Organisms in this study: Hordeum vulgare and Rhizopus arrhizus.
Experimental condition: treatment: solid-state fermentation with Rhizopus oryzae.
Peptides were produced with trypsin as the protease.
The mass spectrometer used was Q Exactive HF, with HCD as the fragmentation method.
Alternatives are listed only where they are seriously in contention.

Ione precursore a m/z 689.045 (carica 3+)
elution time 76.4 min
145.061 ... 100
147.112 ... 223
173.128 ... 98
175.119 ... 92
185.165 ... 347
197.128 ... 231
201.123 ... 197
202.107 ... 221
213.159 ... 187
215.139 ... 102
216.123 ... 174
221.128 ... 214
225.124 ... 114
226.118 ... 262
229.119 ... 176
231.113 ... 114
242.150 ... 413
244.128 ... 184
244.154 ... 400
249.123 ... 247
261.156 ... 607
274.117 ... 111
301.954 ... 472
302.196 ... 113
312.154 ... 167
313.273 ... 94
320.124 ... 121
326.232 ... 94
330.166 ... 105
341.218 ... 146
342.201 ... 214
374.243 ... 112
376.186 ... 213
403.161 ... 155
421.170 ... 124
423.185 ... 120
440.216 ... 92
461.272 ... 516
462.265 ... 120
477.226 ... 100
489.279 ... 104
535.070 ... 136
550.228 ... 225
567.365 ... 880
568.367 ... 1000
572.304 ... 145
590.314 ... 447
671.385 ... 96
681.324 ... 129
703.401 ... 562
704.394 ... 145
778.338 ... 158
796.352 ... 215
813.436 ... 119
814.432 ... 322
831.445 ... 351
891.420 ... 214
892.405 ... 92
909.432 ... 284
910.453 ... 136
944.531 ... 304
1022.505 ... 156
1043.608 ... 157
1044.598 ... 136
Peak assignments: 145.061 a2; 147.112 y1; 173.128 int. SL-CO; 185.165 int. IV-CO; 201.123 int. SL; 213.159 int. IV; 221.128 int. FT-CO; 229.119 int. LD; 231.113 int. FT-H2O; 242.150 int. IQ; 244.128 y2-NH3; 249.123 int. FT; 261.156 y2; 312.154 int. IES-H2O; 320.124 b3; 330.166 int. IES; 341.218 int. VIQ; 342.201 int. LDL; 374.243 y3; 376.186 int. FLD; 403.161 b4-H2O; 421.170 b4; 461.272 y4; 550.228 b5-H2O; 572.304 y5-H2O; 590.314 y5; 681.324 b6; 703.401 y6; 778.338 b7-H2O; 796.352 b7; 813.436 y7-H2O; 814.432 y7-NH3; 831.445 y7; 891.420 b8-H2O; 892.405 b8-NH3; 909.432 b8; 944.531 y8; 1022.505 b9; 1043.608 y9
What it could be:
1. N[Deamidated]GFTFLDLIVIQIESLNK (confidence 0.98)
Bonds covered: 14 of 17; Source protein: UTP--glucose-1-phosphate uridylyltransferase (Q43772); Protein positions: 110-127; Observed mass: 2064.113 Da; Residues the ladder does not order: N1-F3, F5-L6